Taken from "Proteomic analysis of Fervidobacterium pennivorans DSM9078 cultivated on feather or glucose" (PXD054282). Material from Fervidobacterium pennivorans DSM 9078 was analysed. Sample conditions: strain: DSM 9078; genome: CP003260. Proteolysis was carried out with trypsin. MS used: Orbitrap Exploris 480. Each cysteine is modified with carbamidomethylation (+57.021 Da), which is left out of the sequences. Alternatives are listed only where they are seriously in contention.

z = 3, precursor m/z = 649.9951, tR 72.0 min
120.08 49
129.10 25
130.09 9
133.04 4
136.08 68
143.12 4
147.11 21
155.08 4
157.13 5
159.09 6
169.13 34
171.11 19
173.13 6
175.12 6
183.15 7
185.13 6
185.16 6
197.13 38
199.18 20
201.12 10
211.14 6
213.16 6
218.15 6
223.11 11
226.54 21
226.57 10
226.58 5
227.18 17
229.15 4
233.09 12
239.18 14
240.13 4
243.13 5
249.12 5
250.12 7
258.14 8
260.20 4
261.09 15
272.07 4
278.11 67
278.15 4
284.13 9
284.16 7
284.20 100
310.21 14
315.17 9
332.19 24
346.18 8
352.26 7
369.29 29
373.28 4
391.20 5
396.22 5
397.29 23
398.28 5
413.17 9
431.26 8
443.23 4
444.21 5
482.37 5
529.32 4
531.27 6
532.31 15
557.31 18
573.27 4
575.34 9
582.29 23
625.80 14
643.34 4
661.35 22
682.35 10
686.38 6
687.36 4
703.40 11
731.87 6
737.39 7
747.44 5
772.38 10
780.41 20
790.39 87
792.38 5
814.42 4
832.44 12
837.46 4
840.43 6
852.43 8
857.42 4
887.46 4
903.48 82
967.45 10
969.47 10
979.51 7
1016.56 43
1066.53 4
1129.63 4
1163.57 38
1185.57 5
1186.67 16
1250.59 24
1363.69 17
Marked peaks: imm. F 120.08; y1-H2O 129.10; y1-NH3 130.09; y1 147.11; imm. W 159.09; b2-H2O 240.13; b2 258.14; y2 260.20; y3 373.28; a4 529.32; b4 557.31; y5 575.34; y6-NH3 686.38; y6 703.40; y7-H2O 814.42; y7 832.44; b7 840.43; b8 969.47; y8 979.51
Rank 1: KEWIPGEEFEQSDLIK
Reliability: strong, 90%
Mods: none | Precursor error: +0.5 ppm | Share of listed intensity explained: 15% | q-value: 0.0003
Apparently also in the isolation window: LGLLIEETVNAK/2 at m/z 650.38, with b2 171.11; y2 218.15; b3 284.20; y3 332.19; y4 431.26; y5 532.31; y6 661.35; y7 790.39; y8 903.48; y9 1016.56; y11 1186.67